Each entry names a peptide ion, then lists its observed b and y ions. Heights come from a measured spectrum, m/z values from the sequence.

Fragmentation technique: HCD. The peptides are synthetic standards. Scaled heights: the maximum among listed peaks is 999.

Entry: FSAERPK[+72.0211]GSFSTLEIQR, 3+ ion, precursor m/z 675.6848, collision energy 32
175.119	471	y1
235.108	558	b2
273.156	15	y4++
296.148	12	b5++
303.178	118	y2
329.698	41	y5++
380.222	63	y6++
416.262	294	y3
444.732	11	b7++
473.243	5	b8++
516.759	44	b9++
545.304	700	y4
590.293	30	b10++
591.289	121	b5
633.809	38	b11++
669.357	8	y11++
684.333	27	b12++
717.883	45	y12++
759.436	278	y6
795.934	76	y13++
805.396	52	b14++
846.468	567	y7
860.455	210	y14++
861.938	47	b15++
888.457	91	b7
895.973	999	y15++
925.968	11	b16++
939.489	883	y16++
945.479	122	b8
993.536	67	y8
1032.511	235	b9
1080.568	25	y9
1137.590	70	y10
1179.579	59	b10
1266.611	15	b11
1367.659	36	b12
1434.759	15	y12

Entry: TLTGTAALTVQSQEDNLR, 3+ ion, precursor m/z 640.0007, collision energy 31
175.119	477	y1
215.139	674	b2
288.203	92	y2
316.187	80	b3
323.661	7	y5++
373.208	64	b4
402.246	189	y3
431.207	47	y7++
495.236	105	y8++
517.273	328	y4
545.293	120	b6
616.330	135	b7
646.315	579	y5
729.414	84	b8
830.462	118	b9
861.406	999	y7
929.530	5	b10
989.465	728	y8
1057.589	23	b11
1088.533	166	y9
1189.581	259	y10
1302.665	91	y11
1373.702	51	y12

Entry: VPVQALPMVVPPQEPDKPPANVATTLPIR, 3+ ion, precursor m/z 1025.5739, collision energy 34
175.119	229	y1
197.128	363	b2
288.203	53	y2
296.197	108	b3
385.256	81	y3
424.255	195	b4
495.293	322	b5
498.340	55	y4
599.388	29	y5
608.377	157	b6
625.367	274	y12++
771.472	103	y7
795.454	28	y15++
836.470	80	b8
935.538	45	b9
972.531	124	y18++
1021.057	797	y19++
1034.607	35	b10
1152.674	205	y11
1234.172	87	y23++
1249.726	999	y12
1377.821	471	y13
1589.901	428	y15
1718.944	46	y16
1944.055	88	y18

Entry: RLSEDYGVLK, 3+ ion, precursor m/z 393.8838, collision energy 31
147.113	877	y1
180.136	11	y3++
208.647	14	y4++
243.637	6	b4++
260.197	967	y2
270.192	283	b2
301.151	57	b5++
357.224	318	b3
359.265	309	y3
411.193	196	b7++
416.287	883	y4
460.727	5	b8++
486.267	336	b4
579.350	270	y5
601.294	999	b5
694.377	121	y6
764.357	11	b6
821.379	88	b7
920.447	26	b8

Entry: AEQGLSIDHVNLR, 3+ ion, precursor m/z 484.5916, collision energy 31
175.119	999	y1
201.087	480	b2
288.203	221	y2
319.690	173	y5++
329.146	77	b3
377.204	422	y6++
386.167	4	b4
402.246	119	y3
433.746	152	y7++
477.262	552	y8++
499.251	26	b5
501.314	161	y4
533.804	95	y9++
562.315	454	y10++
586.283	172	b6
626.344	75	y11++
638.373	265	y5
690.865	15	y12++
753.400	425	y6
866.484	68	y7
951.453	24	b9
953.516	262	y8
1066.600	6	y9
1123.622	9	y10

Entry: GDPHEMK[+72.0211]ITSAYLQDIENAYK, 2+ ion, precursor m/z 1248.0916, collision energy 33
147.113	394	y1
173.056	211	b2
310.176	530	y2
381.213	337	y3
407.167	239	b4
495.256	613	y4
536.210	304	b5
737.383	429	y6
867.367	422	b7
980.451	613	b8
980.468	613	y8
1327.653	999	y11
1414.685	375	y12
1515.715	524	b13
1515.733	524	y13
1628.817	463	y14

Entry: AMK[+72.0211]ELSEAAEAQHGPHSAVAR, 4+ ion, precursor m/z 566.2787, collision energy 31
203.085	48	b2
246.156	30	y2
311.167	19	y9+++
320.680	12	y6++
345.224	50	y3
366.683	49	b6++
369.206	13	y7++
397.717	43	y8++
403.201	137	b3
416.262	71	y4
431.205	22	b7++
444.225	86	y13+++
466.246	93	y9++
467.904	82	y14+++
502.242	14	b9++
503.294	27	y5
530.276	55	y10++
565.794	999	y11++
566.763	469	b10++
587.274	34	b16+++
630.316	47	y12++
645.328	41	b5
665.834	393	y13++
687.343	52	y19+++
701.353	101	y14++
732.360	5	b6
737.405	28	y7
765.874	94	y15++
794.427	103	y8
809.390	198	y16++
861.402	15	b7
865.932	95	y17++
880.407	12	b16++
930.453	32	y18++
931.486	57	y9
1059.544	9	y10

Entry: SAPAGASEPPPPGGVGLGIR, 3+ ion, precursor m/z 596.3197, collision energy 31
159.076	999	b2
175.119	370	y1
256.129	11	b3
258.169	11	y5++
288.203	51	y2
307.703	34	y6++
327.166	73	b4
345.224	30	y3
384.188	81	b5
455.225	105	b6
458.309	8	y4
461.777	323	y10++
510.303	567	y11++
515.330	34	y5
542.257	17	b7
558.830	279	y12++
614.398	76	y6
671.299	160	b8
671.420	53	y7
728.441	82	y8
768.352	64	b9
825.494	478	y9
922.547	304	y10
1019.600	35	y11
1116.532	7	b13
1116.652	50	y12

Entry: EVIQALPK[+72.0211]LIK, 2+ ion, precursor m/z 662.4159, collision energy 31
147.113	276	y1
229.118	810	b2
260.197	120	y2
335.729	86	y5++
342.202	214	b3
373.281	129	y3
392.271	17	y6++
470.261	79	b4
491.818	19	y8++
541.298	135	b5
573.397	51	y4
670.450	999	y5
783.534	316	y6
854.571	532	y7
951.551	6	b8
982.630	354	y8
1095.714	131	y9